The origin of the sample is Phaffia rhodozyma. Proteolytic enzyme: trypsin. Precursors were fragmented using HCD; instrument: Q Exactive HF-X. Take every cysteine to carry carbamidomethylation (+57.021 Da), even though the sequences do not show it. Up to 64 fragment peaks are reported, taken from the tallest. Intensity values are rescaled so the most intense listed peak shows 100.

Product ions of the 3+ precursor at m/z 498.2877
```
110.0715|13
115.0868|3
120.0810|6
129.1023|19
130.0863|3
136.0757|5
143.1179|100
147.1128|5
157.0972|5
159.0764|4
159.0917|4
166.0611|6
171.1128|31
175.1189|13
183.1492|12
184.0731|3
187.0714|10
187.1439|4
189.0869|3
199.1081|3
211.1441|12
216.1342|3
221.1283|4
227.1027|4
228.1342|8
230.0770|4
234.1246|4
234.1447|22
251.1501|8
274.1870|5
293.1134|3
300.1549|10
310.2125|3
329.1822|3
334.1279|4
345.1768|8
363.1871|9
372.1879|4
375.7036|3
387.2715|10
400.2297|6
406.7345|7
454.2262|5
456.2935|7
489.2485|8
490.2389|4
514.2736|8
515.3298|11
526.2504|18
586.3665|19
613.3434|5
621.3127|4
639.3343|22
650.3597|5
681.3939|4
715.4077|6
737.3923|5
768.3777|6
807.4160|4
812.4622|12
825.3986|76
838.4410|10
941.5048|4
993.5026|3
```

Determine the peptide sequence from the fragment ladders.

The precursor at m/z 498.2877 with charge 3+ has a neutral mass of 1491.841 Da.

y series from the C-terminal end, starting value H2O + H+ (19.018):
y1 175.1189: +156.1011 = R
y2 274.1870: +99.0681 = V
y3 387.2715: +113.0845 = L/I
y4 515.3298: +128.0583 = Q
y5 586.3665: +71.0367 = A
y6 715.4077: +129.0412 = E
y7 812.4622: +97.0545 = P
y8 941.5048: +129.0426 = E
End of the y ladder to MH+: 551.34 = a gap (residues unknown)

The b-ion series, read from the N-terminus, with a start of 1.007 (one proton):
b2 211.1441: +210.1368 = tentatively L/I + P, order unknown
b3 310.2125: +99.0684 = V
b? 681.3939: +371.1814 = a gap (residues unknown)

Between the cleavages of b 310.2125 and y 941.5048, by the precursor mass: 242.14 = tentatively E + L/I, or K + N, order unknown

Reading, N- to C-terminus: [210.1368 Da]V[242.14 Da]EPEAQLVR (unresolved stretches are given as masses). Each L may be isoleucine.

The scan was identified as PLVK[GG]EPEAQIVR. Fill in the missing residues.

- PL: calculated 210.137, observed 210.1368
- K[GG]: calculated 242.138, observed 242.14
Total: 1491.841 Da calculated, 1491.841 Da from the precursor.

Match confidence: 0.99
Matched peaks:
* 175.1189 = y1
* 183.1492 = a2
* 211.1441 = b2
* 274.1870 = y2
* 310.2125 = b3
* 387.2715 = y3
* 406.7345 = y7++
* 515.3298 = y4
* 586.3665 = y5
* 681.3939 = b5
* 715.4077 = y6
* 812.4622 = y7
* 941.5048 = y8
Probable second peptide in the scan: IHTFWGHVNPQR [z=3] - b2 251.1501, y3 400.2297, y4 514.2736, y5 613.3434, y7 807.4160, y8 993.5026